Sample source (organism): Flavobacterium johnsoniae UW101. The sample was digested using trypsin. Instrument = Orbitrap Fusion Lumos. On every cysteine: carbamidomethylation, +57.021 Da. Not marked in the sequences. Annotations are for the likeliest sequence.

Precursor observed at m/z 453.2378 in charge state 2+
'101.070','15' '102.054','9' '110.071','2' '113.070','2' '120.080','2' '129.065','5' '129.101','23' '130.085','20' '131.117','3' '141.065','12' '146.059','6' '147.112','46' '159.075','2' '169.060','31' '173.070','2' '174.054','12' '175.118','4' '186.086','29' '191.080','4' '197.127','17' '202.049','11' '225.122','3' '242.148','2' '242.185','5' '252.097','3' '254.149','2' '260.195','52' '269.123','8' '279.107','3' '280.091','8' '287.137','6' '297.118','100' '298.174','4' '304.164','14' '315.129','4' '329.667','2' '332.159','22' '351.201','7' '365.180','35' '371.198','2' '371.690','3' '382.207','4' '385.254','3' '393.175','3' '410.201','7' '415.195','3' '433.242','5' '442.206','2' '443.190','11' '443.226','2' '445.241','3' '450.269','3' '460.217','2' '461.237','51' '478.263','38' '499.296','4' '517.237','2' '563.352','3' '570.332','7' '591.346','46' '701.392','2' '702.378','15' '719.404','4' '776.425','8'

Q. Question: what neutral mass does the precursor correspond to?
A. 904.461 Da, found by subtracting 1.00728 from the m/z and multiplying the difference by 2.

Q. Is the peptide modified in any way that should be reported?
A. Yes, this peptide carries dioxidation on W5.

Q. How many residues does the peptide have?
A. 7 residues long.

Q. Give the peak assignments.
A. [(101.070, "Imm-Q"), (102.054, "a1"), (129.101, "y1-H2O"), (130.085, "y1-NH3"), (147.112, "y1"), (159.075, "a2"), (169.060, "b2-H2O"), (186.086, "int GQ"), (242.148, "int QL"), (242.185, "y2-H2O"), (260.195, "y2"), (297.118, "b3-H2O"), (304.164, "int LW[+31.9898]-CO"), (315.129, "b3"), (332.159, "int LW[+31.9898]"), (410.201, "b4-H2O"), (445.241, "int LW[+31.9898]I"), (460.217, "int QLW[+31.9898]"), (461.237, "y3-NH3"), (478.263, "y3"), (517.237, "int GQLW[+31.9898]"), (591.346, "y4"), (702.378, "y5-NH3"), (719.404, "y5"), (776.425, "y6")]

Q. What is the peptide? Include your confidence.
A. EGQLW[+31.9898]IK
Match confidence: highly likely

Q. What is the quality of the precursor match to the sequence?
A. Theory gives m/z 453.2400; the error is then -4.8 ppm.